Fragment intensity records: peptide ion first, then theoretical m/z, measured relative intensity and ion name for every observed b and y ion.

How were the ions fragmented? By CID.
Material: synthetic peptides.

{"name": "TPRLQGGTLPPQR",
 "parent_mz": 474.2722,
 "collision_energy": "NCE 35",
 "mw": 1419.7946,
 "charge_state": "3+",
 "msms": [[152.092,0.5,"y2++"],[175.119,3.4,"y1"],[199.108,4.7,"b2"],[234.650,1.0,"b4++"],[249.145,26.8,"y4++"],[298.679,3.3,"b5++"],[303.178,1.4,"y2"],[305.687,5.0,"y5++"],[327.190,0.8,"b6++"],[355.209,2.3,"b3"],[355.701,1.6,"b7++"],[356.211,0.9,"y6++"],[400.230,9.9,"y3"],[406.225,5.2,"b8++"],[413.233,3.1,"y8++"],[462.767,93.8,"b9++"],[468.293,87.5,"b4"],[497.283,100.0,"y4"],[511.293,1.6,"b10++"],[559.819,4.8,"b11++"],[596.352,18.5,"b5"],[610.367,7.0,"y5"],[611.854,4.9,"y11++"],[623.849,4.5,"b12++"],[653.373,5.2,"b6"],[660.381,4.0,"y12++"],[710.394,2.0,"b7"],[711.415,4.5,"y6"],[768.436,0.1,"y7"],[811.442,4.9,"b8"],[825.458,0.9,"y8"],[924.526,5.9,"b9"]]}

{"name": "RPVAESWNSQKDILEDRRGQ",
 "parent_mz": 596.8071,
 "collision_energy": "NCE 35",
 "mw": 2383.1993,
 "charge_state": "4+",
 "msms": [[172.772,0.1,"y4+++"],[204.098,0.4,"y2"],[211.114,0.9,"y5+++"],[254.128,4.6,"y6+++"],[254.161,4.6,"b2"],[258.654,32.4,"y4++"],[277.158,1.7,"b5++"],[316.167,31.2,"y5++"],[320.674,1.5,"b6++"],[329.517,0.4,"y8+++"],[353.230,4.6,"b3"],[360.199,2.1,"y3"],[380.688,1.4,"y6++"],[410.558,1.5,"y10+++"],[424.267,7.2,"b4"],[437.230,2.5,"y7++"],[453.244,1.1,"y11+++"],[470.735,5.0,"b8++"],[482.255,8.3,"y12+++"],[493.773,58.2,"y8++"],[504.592,1.2,"b13+++"],[514.251,15.1,"b9++"],[516.300,10.7,"y4"],[520.269,13.5,"y13+++"],[542.286,1.9,"b14+++"],[551.286,34.6,"y9++"],[553.309,31.7,"b5"],[578.281,24.0,"b10++"],[582.296,30.5,"y14+++"],[585.300,20.8,"b15+++"],[611.306,12.7,"y15+++"],[615.333,16.5,"y10++"],[623.643,4.1,"b16+++"],[631.327,2.3,"y5"],[640.341,28.3,"b6"],[642.328,4.0,"b11++"],[654.321,1.3,"y16+++"],[675.676,3.7,"b17+++"],[678.000,4.5,"y17+++"],[679.363,10.5,"y11++"],[699.842,28.0,"b12++"],[711.022,3.8,"y18+++"],[722.879,46.0,"y12++"],[727.710,5.3,"b18+++"],[743.373,22.8,"y19+++"],[746.717,100.0,"b19+++"],[756.384,9.2,"b13++"],[760.370,1.2,"y6"],[779.900,42.3,"y13++"],[812.926,6.4,"b14++"],[826.421,18.8,"b7"],[872.940,2.4,"y14++"],[873.454,3.0,"y7"],[877.447,13.1,"b15++"],[916.456,5.1,"y15++"],[934.961,19.0,"b16++"],[940.464,8.9,"b8"],[980.977,1.7,"y16++"],[986.538,2.4,"y8"],[1016.496,4.8,"y17++"],[1027.496,3.3,"b9"],[1066.030,1.0,"y18++"],[1101.565,0.1,"y9"],[1114.556,0.9,"y19++"],[1119.572,0.1,"b19++"],[1155.554,4.4,"b10"],[1229.660,0.3,"y10"],[1283.649,0.3,"b11"]]}

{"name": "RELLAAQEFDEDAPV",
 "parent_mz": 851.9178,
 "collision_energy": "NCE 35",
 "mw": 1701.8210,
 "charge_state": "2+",
 "msms": [[286.151,2.9,"b2"],[286.176,2.9,"y3"],[399.235,2.1,"b3"],[401.203,0.7,"y4"],[456.251,0.2,"b8++"],[512.319,9.8,"b4"],[530.246,1.0,"y5"],[583.356,13.7,"b5"],[587.299,1.2,"b10++"],[645.273,3.0,"y6"],[651.820,1.7,"b11++"],[654.393,13.2,"b6"],[709.333,11.3,"b12++"],[744.852,15.5,"b13++"],[782.452,17.1,"b7"],[792.341,5.4,"y7"],[793.378,11.4,"b14++"],[911.495,13.1,"b8"],[921.384,6.3,"y8"],[1049.442,7.0,"y9"],[1058.563,12.1,"b9"],[1120.479,7.3,"y10"],[1173.590,6.8,"b10"],[1191.516,4.5,"y11"],[1302.632,4.8,"b11"],[1304.600,1.8,"y12"],[1417.659,9.4,"b12"],[1417.685,9.4,"y13"],[1488.697,100.0,"b13"],[1546.727,0.1,"y14"]]}

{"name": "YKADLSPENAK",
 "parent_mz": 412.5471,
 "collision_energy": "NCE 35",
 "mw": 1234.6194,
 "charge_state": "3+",
 "msms": [[147.113,0.6,"y1"],[166.600,0.2,"y3++"],[182.105,0.1,"b3++"],[218.150,0.5,"y2"],[231.121,0.1,"y4++"],[279.648,100.0,"y5++"],[292.166,0.8,"b2"],[296.160,3.3,"b5++"],[323.164,14.1,"y6++"],[332.193,1.3,"y3"],[339.676,79.4,"b6++"],[363.203,2.1,"b3"],[388.203,1.9,"b7++"],[437.219,0.4,"y8++"],[452.724,0.6,"b8++"],[461.235,3.0,"y4"],[472.738,1.2,"y9++"],[478.230,1.5,"b4"],[509.746,0.6,"b9++"],[536.785,1.5,"y10++"],[545.264,1.0,"b10++"],[558.288,92.1,"y5"],[591.314,9.5,"b5"],[645.320,3.1,"y6"],[678.346,32.8,"b6"],[758.404,0.1,"y7"]]}

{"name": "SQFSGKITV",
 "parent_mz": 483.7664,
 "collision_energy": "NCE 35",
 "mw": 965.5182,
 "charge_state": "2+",
 "msms": [[216.098,51.1,"b2"],[219.134,12.8,"y2"],[259.171,0.1,"y5++"],[318.161,0.9,"b6++"],[332.218,1.9,"y3"],[363.166,17.3,"b3"],[374.703,0.5,"b7++"],[376.221,1.3,"y7++"],[425.227,24.9,"b8++"],[440.250,2.1,"y8++"],[450.198,7.3,"b4"],[460.313,3.5,"y4"],[507.220,1.6,"b5"],[517.334,14.2,"y5"],[604.366,35.8,"y6"],[635.315,5.1,"b6"],[748.399,21.7,"b7"],[751.435,100.0,"y7"],[849.446,21.2,"b8"]]}

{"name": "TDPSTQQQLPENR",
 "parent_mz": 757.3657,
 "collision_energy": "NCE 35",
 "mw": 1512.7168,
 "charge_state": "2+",
 "msms": [[217.082,0.1,"b2"],[289.162,2.8,"y2"],[314.135,0.1,"b3"],[378.704,0.1,"y6++"],[401.167,0.4,"b4"],[418.204,0.5,"y3"],[442.733,0.1,"y7++"],[502.214,0.7,"b5"],[515.257,49.0,"y4"],[557.286,0.4,"y9++"],[600.802,0.2,"y10++"],[628.341,8.0,"y5"],[630.273,2.9,"b6"],[649.328,100.0,"y11++"],[706.842,1.0,"y12++"],[884.458,5.7,"y7"],[886.390,6.1,"b8"],[999.474,34.9,"b9"],[1012.517,3.7,"y8"],[1096.527,0.6,"b10"],[1113.565,2.3,"y9"],[1200.597,0.7,"y10"],[1225.570,1.1,"b11"],[1297.650,0.8,"y11"],[1339.612,1.0,"b12"]]}

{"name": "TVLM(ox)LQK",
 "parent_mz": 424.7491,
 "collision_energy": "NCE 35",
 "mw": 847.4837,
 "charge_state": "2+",
 "msms": [[147.113,3.3,"y1"],[201.123,29.7,"b2"],[275.171,2.0,"y2"],[314.207,2.1,"b3"],[324.691,5.2,"y5++"],[374.225,1.0,"y6++"],[388.255,1.6,"y3"],[461.243,1.2,"b4"],[535.291,4.8,"y4"],[574.327,2.7,"b5"],[648.375,100.0,"y5"],[702.385,7.8,"b6"],[747.443,0.8,"y6"]]}

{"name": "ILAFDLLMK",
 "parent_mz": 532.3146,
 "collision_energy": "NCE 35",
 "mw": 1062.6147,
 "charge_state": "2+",
 "msms": [[227.175,23.3,"b2"],[278.153,1.7,"y2"],[298.213,5.2,"b3"],[310.178,0.1,"y5++"],[383.712,0.1,"y6++"],[391.237,1.1,"y3"],[419.231,1.0,"y7++"],[445.281,1.2,"b4"],[475.773,1.6,"y8++"],[504.321,1.6,"y4"],[560.308,1.0,"b5"],[619.348,4.5,"y5"],[673.392,0.9,"b6"],[766.417,14.4,"y6"],[786.476,2.0,"b7"],[837.454,100.0,"y7"],[917.516,1.7,"b8"],[950.538,5.6,"y8"]]}

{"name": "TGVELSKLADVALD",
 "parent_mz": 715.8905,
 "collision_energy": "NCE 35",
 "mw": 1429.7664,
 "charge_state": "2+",
 "msms": [[247.129,9.5,"y2"],[258.145,1.7,"b3"],[318.166,14.9,"y3"],[358.203,0.9,"b7++"],[387.187,3.5,"b4"],[417.234,7.8,"y4"],[450.263,0.3,"b9++"],[466.258,0.9,"y9++"],[500.271,8.7,"b5"],[507.777,3.1,"b10++"],[532.261,17.9,"y5"],[557.311,22.2,"b11++"],[587.304,10.4,"b6"],[587.322,10.4,"y11++"],[592.830,100.0,"b12++"],[603.298,6.7,"y6"],[636.856,2.9,"y12++"],[649.372,97.7,"b13++"],[665.367,2.0,"y13++"],[828.483,11.8,"b8"],[844.477,6.3,"y8"],[899.520,51.4,"b9"],[931.509,11.4,"y9"],[1014.547,19.4,"b10"],[1044.594,4.8,"y10"],[1113.615,62.8,"b11"],[1173.636,3.4,"y11"],[1184.652,41.5,"b12"],[1272.705,0.2,"y12"],[1297.736,0.1,"b13"]]}